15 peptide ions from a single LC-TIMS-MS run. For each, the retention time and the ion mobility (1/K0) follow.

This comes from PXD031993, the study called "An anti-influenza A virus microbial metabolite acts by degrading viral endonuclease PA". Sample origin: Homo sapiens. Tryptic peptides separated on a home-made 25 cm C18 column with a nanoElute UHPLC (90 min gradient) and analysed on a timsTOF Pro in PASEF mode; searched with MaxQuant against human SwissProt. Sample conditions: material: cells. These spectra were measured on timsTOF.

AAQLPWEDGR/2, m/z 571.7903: 41.0 min, 1/K0 0.884
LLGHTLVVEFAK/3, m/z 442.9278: 52.5 min, 1/K0 0.788
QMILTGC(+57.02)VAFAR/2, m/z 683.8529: 57.2 min, 1/K0 0.989
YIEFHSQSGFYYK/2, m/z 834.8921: 42.5 min, 1/K0 1.102
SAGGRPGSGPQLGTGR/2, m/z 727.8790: 9.6 min, 1/K0 0.979
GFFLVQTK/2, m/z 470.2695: 52.5 min, 1/K0 0.827
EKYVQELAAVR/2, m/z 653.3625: 31.4 min, 1/K0 0.978
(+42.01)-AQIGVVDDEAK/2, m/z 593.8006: 11.9 min, 1/K0 0.962
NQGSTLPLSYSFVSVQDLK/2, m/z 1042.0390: 76.5 min, 1/K0 1.220
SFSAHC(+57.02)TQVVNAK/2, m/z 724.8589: 14.6 min, 1/K0 1.035
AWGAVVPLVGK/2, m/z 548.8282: 60.8 min, 1/K0 0.864
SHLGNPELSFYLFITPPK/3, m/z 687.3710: 81.1 min, 1/K0 0.872
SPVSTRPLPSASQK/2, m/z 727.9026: 14.5 min, 1/K0 1.025
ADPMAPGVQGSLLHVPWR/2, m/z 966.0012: 67.4 min, 1/K0 1.164
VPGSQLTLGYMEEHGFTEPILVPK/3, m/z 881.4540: 77.3 min, 1/K0 1.080